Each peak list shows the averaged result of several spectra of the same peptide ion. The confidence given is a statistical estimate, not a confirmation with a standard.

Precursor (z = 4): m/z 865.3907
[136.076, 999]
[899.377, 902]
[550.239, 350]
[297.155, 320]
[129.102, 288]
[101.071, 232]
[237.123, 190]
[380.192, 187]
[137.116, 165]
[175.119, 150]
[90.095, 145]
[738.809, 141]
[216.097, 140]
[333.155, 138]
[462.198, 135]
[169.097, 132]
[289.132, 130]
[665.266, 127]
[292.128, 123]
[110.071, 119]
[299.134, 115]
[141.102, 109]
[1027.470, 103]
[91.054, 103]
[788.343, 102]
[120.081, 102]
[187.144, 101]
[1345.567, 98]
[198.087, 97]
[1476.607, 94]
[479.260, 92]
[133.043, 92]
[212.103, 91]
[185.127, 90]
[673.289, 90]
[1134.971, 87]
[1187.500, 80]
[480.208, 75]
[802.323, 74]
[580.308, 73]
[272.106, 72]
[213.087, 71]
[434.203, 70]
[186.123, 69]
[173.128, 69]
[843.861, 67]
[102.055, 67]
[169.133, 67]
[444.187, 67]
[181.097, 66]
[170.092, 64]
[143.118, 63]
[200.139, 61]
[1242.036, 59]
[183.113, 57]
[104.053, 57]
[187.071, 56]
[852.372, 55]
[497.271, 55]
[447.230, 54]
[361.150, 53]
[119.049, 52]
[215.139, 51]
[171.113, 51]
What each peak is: y1 = 175.119 | y4 = 447.230 | y5 = 550.239 | y6 = 665.266 | y7 = 802.323 | y8 = 899.377 | y9 = 1027.470 | y10 = 1187.500 | y12 = 1345.567 | y12++ = 673.289 | y13 = 1476.607 | y13++ = 738.809 | y14++ = 788.343 | y15++ = 852.372 | y20++ = 1134.971 | y22++ = 1242.036 | b3 = 216.097 | b5 = 480.208 | y15-NH3++ = 843.861 | b3-H2O = 198.087 | b4-H2O = 361.150 | b5-H2O = 462.198 | int PA-CO = 141.102 | int LG-CO = 143.118 | int PA = 169.097 | int LG = 171.113 | int TL-CO = 187.144 | int TL = 215.139 | int C(+57.02)K = 289.132 | int YQ = 292.128 | int PAQ = 297.155 | int PAQTV = 497.271 | imm(Q) = 101.071 | imm(E) = 102.055 | imm(M) = 104.053 | imm(H) = 110.071 | imm(C(cam)) = 133.043 | imm(Y) = 136.076
Ranked matches: {"GGTYTPAQTVTLGDETYQVMSAC(+57.02)KPHDCGSQR": "99%"}
PTMs: carbamidomethylation on C23 | Calculated mass: 3457.5337 Da | Matched intensity: 69% | Bonds covered: 16 of 31 | Protein: Inhibitor of vertebrate lysozyme (ivy, P0AD59) | Location: 63-94

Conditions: The sample analysed here came from Escherichia coli. Fragmentation mode: HCD.